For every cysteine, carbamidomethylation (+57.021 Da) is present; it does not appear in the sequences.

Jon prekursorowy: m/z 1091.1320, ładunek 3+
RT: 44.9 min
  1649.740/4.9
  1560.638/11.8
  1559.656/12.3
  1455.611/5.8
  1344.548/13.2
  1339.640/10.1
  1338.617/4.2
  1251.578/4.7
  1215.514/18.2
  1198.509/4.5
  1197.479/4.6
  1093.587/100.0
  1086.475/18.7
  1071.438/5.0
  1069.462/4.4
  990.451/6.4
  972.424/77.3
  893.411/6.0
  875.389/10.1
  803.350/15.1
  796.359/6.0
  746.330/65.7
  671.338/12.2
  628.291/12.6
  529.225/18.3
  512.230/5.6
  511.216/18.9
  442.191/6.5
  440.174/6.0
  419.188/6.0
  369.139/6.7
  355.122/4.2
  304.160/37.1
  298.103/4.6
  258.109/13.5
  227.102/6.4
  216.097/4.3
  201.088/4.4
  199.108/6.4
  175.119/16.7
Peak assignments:
y1 175.12
y2 304.16
y3 419.19
y6 746.33
y8 972.42
y9 1086.48
y10 1215.51
y11 1344.55
y13 1559.66
b6 529.23
b7 628.29
b11 1071.44
b3-H2O 298.10
b4-H2O 369.14
b5-H2O 440.17
b6-H2O 511.22
b10-H2O 893.41
PT internal 199.11
EA internal 201.09
SQ internal 216.10
PE internal 227.10
QE internal 258.11
PSQE internal 442.19
Best hit: EGEAAAVEGPCPSQESLSQEENPEPTEDER 0.90
Modified residues: only the fixed ones
Molecular formula: C131H203N37O59S
Calculated monoisotopic mass: 3270.3743 Da
From protein: RNA N(6)-adenosine-methyltransferase METTL16 (METTL16, Q86W50)
Residues: 438-467
Protein's organism: Homo sapiens
Observed mass: 3270.374 Da
Order not shown by the fragments: E1-A6, E8-C11, P12-L17, S18-Q19, P23-E24, P25-E27

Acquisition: Sample source (organism): Homo sapiens. Experimental condition: strain: HEK-293; material: cells; method: Q Exactive shotgun LC-MS/MS. Cleavage enzyme: trypsin. Spectra were acquired by HCD fragmentation.